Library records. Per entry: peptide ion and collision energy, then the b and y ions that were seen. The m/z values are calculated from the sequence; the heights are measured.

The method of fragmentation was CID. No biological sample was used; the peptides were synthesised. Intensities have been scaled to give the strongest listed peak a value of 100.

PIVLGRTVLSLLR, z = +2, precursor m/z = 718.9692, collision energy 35
(211.144, 15) b2
(288.203, 7) y2
(310.213, 36) b3
(318.713, 3) b6++
(350.739, 3) y6++
(369.237, 3) b7++
(401.287, 8) y3
(418.771, 5) b8++
(423.297, 10) b4
(475.313, 8) b9++
(479.314, 7) y8++
(480.318, 5) b5
(488.319, 21) y4
(507.825, 10) y9++
(518.829, 16) b10++
(564.367, 11) y10++
(575.371, 23) b11++
(601.403, 28) y5
(613.901, 20) y11++
(631.913, 18) b12++
(636.419, 30) b6
(670.443, 23) y12++
(700.472, 71) y6
(737.467, 3) b7
(801.519, 72) y7
(836.535, 20) b8
(949.619, 38) b9
(957.620, 5) y8
(1014.642, 7) y9
(1036.651, 26) b10
(1127.726, 5) y10
(1149.735, 51) b11
(1262.819, 100) b12

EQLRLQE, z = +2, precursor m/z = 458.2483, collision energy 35
(148.060, 100) y1
(258.108, 53) b2
(276.119, 56) y2
(320.692, 17) b5++
(329.698, 6) y5++
(371.193, 17) b3
(384.722, 31) b6++
(389.203, 72) y3
(393.727, 11) y6++
(527.294, 14) b4
(545.304, 86) y4
(640.378, 17) b5
(658.388, 47) y5
(768.436, 31) b6

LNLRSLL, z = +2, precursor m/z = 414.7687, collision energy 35
(132.102, 22) y1
(228.134, 52) b2
(245.186, 6) y2
(292.679, 3) b5++
(301.205, 8) y5++
(332.218, 15) y3
(341.218, 24) b3
(349.221, 28) b6++
(358.227, 7) y6++
(488.319, 30) y4
(497.319, 14) b4
(584.352, 12) b5
(601.403, 100) y5
(697.436, 88) b6
(715.446, 25) y6

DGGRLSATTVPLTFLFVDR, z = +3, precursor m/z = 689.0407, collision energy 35
(290.146, 5) y2
(389.214, 9) y3
(430.217, 4) b9++
(449.245, 1) y7++
(479.751, 29) b10++
(528.278, 5) b11++
(536.283, 31) y4
(554.313, 100) y9++
(584.820, 5) b12++
(586.294, 2) b6
(603.848, 5) y10++
(635.344, 20) b13++
(649.367, 17) y5
(654.372, 2) y11++
(657.331, 7) b7
(708.878, 8) b14++
(740.414, 2) y13++
(758.379, 3) b8
(765.420, 28) b15++
(796.435, 19) y6
(838.954, 9) b16++
(859.427, 9) b9
(888.488, 10) b17++
(897.483, 10) y7
(918.523, 3) y16++
(946.002, 9) b18++
(947.033, 2) y17++
(958.495, 55) b10
(1010.567, 3) y8
(1107.620, 62) y9

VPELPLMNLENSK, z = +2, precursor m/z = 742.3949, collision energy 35
(326.171, 8) b3
(348.188, 2) y3
(439.255, 14) b4
(477.230, 2) y4
(523.271, 7) y9++
(579.813, 5) y10++
(590.314, 2) y5
(649.392, 3) b6
(692.861, 52) y12++
(704.357, 6) y6
(780.432, 3) b7
(835.398, 5) y7
(948.482, 3) y8
(1007.559, 1) b9
(1045.535, 100) y9
(1136.602, 2) b10
(1158.619, 10) y10
(1287.661, 7) y11

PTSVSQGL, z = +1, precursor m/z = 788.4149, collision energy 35
(286.140, 12) b3
(317.182, 15) y3
(385.208, 49) b4
(404.214, 29) y4
(472.240, 34) b5
(503.282, 22) y5
(590.314, 39) y6
(600.299, 100) b6
(657.320, 68) b7
(691.362, 8) y7

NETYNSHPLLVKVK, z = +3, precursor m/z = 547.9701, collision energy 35
(244.093, 12) b2
(246.181, 2) y2
(345.140, 2) b3
(398.786, 4) y7++
(467.316, 2) y8++
(473.345, 1) y4
(510.832, 4) y9++
(528.741, 1) b9++
(567.853, 4) y10++
(649.385, 29) y11++
(698.865, 1) b12++
(699.909, 100) y12++
(748.399, 2) b13++
(764.430, 3) y13++
(796.565, 1) y7

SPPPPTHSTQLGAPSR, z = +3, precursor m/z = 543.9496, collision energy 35
(185.092, 4) b2
(282.145, 2) b3
(359.204, 2) y3
(430.241, 1) y4
(487.262, 7) y5
(515.751, 3) b10++
(572.293, 4) b11++
(600.346, 3) y6
(626.326, 2) y12++
(636.323, 1) b13++
(674.852, 11) y13++
(714.357, 2) b7
(723.378, 100) y14++

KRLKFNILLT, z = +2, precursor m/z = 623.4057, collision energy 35
(233.150, 1) y2
(450.793, 8) b7++
(507.335, 39) b8++
(526.382, 3) b4
(559.358, 1) y9++
(563.877, 100) b9++
(573.361, 2) y5
(787.494, 2) b6
(900.578, 7) b7
(1013.662, 4) b8

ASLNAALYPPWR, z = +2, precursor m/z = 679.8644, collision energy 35
(457.241, 3) b5
(458.251, 2) y3
(528.278, 3) b6
(555.304, 100) y4
(600.830, 2) y10++
(641.362, 10) b7
(718.367, 31) y5
(804.425, 38) b8
(831.451, 13) y6
(901.478, 1) b9
(902.488, 11) y7
(973.525, 2) y8
(1087.568, 2) y9
(1184.610, 2) b11

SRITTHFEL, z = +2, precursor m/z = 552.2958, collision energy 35
(244.140, 1) b2
(348.693, 19) b6++
(408.213, 14) y3
(422.227, 32) b7++
(458.272, 3) b4
(486.749, 100) b8++
(545.272, 2) y4
(559.320, 4) b5
(646.320, 2) y5
(696.379, 29) b6
(843.447, 9) b7